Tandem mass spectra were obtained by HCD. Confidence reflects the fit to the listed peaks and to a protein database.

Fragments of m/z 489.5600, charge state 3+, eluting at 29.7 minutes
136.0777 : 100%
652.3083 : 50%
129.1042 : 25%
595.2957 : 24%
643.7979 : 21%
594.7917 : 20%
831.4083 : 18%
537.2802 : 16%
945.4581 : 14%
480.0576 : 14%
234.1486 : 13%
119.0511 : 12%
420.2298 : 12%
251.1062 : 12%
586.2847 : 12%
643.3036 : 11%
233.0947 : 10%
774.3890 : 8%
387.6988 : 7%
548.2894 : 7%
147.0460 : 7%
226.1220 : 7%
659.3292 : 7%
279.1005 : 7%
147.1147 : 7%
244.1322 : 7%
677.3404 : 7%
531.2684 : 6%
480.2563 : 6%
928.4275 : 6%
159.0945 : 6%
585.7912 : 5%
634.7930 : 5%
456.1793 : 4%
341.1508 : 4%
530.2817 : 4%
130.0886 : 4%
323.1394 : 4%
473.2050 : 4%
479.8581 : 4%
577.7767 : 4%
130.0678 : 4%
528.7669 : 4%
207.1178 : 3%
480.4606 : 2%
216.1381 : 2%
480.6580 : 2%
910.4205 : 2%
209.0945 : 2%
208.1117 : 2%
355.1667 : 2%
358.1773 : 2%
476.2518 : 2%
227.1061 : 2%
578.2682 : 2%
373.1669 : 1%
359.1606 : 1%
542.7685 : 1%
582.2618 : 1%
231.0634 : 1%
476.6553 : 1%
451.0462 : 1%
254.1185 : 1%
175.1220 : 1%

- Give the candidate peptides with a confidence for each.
  YDDKNGPEQWSK, confident

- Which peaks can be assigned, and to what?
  {"y1-H2O": 129.1042, "y1-NH3": 130.0886, "Imm-Y": 136.0777, "y1": 147.1147, "Imm-W": 159.0945, "internal-PE-H2O": 209.0945, "y2-H2O": 216.1381, "internal-PE": 227.1061, "internal-DD": 231.0634, "y2": 234.1486, "internal-DK": 244.1322, "a2": 251.1062, "b2": 279.1005, "internal-PEQ": 355.1667, "internal-DKN": 358.1773, "internal-DDK": 359.1606, "y6²⁺": 387.6988, "y3": 420.2298, "internal-DDKN": 473.2050, "y9-NH3²⁺": 528.7669, "y4-H2O": 530.2817, "y4-NH3": 531.2684, "y9²⁺": 537.2802, "y4": 548.2894, "y10-H2O²⁺": 585.7912, "y10-NH3²⁺": 586.2847, "y10²⁺": 594.7917, "y10²⁺ 13C": 595.2957, "y11-H2O²⁺": 643.3036, "y11-NH3²⁺": 643.7979, "y11²⁺": 652.3083, "y5-H2O": 659.3292, "y5": 677.3404, "y6": 774.3890, "y7": 831.4083, "y8-NH3": 928.4275, "y8": 945.4581}

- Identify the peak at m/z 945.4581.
  It is y8 at m/z 945.4581: the last 8 residues (NGPEQWSK), charge 1+.

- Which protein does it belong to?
  Carbonic anhydrase 1 (CA1, P00915), residues 8 to 19.